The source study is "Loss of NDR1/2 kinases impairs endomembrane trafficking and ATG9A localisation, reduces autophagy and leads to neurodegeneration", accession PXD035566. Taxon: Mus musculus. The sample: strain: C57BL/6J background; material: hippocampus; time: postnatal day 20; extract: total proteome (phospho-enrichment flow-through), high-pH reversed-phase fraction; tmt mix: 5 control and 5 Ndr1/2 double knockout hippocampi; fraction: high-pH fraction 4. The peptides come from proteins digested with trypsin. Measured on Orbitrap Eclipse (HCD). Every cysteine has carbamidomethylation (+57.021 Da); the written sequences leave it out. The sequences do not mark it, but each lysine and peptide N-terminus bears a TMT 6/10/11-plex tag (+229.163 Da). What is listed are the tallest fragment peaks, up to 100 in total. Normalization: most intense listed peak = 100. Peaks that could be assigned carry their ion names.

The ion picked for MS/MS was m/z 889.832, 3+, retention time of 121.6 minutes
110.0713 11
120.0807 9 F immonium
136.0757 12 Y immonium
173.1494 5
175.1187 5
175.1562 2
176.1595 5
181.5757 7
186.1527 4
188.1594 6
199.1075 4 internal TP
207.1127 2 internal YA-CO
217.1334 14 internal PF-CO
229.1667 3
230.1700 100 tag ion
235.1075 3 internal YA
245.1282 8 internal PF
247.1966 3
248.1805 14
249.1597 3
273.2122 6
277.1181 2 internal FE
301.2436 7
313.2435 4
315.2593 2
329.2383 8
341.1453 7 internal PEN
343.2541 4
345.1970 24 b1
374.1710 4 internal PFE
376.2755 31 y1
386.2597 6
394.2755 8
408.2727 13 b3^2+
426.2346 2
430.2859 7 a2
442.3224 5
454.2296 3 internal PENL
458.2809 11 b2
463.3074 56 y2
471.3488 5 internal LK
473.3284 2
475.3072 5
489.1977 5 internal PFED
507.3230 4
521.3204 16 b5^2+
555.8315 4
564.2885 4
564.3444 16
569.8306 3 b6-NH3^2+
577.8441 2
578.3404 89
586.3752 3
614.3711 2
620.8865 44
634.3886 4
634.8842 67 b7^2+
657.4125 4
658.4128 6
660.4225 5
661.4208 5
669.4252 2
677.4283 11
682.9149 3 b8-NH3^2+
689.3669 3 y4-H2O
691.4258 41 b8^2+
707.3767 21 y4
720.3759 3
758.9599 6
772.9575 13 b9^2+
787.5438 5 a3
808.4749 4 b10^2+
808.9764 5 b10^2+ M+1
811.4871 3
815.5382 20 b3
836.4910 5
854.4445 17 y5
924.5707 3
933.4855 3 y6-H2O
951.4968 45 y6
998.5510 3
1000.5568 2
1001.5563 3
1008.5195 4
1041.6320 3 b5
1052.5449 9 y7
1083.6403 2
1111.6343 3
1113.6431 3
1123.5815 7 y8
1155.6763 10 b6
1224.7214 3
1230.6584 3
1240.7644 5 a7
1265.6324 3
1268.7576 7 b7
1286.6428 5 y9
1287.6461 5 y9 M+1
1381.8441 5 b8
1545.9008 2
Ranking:
  DLKPENLLYATPFEDSK, probability 0.99
Share of listed intensity explained: 63%; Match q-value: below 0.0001; Species: Mus musculus; Observed mass: 2666.474 Da